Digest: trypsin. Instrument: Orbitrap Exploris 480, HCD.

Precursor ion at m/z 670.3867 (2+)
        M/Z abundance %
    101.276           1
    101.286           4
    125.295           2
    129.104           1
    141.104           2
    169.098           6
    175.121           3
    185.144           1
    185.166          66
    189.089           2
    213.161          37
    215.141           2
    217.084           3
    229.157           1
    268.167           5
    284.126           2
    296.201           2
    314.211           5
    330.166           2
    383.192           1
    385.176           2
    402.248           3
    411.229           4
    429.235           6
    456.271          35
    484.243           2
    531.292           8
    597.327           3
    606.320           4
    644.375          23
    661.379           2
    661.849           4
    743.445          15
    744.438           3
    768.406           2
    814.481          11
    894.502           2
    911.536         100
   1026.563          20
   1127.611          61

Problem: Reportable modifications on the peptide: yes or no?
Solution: Modifications to report: none.

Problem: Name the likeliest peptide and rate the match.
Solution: VITDPAVIEQVR (prob. 99%)

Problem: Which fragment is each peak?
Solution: 911.54 = y8, 185.17 = a2, 1127.61 = y10, 213.16 = b2, 456.27 = y8^2, 644.38 = y5, 1026.56 = y9, 743.45 = y6, 814.48 = y7, 531.29 = y4, 429.24 = b4, 169.10 = internal PA, 268.17 = internal PAV, 314.21 = b3, 411.23 = b4-H2O, 175.12 = y1, 402.25 = y3, 597.33 = b6, 217.08 = internal TD, 141.10 = internal PA-CO, 296.20 = b3-H2O, 284.13 = internal DPA, 215.14 = internal IT, 894.50 = y8-NH3, 189.09 = internal TD-CO, 330.17 = internal ITD, 661.38 = p-H2O^2, 385.18 = internal TDPA, 383.19 = internal DPAV

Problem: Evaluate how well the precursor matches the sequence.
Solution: With a calculated m/z of 670.3826, the error comes to +6.1 ppm.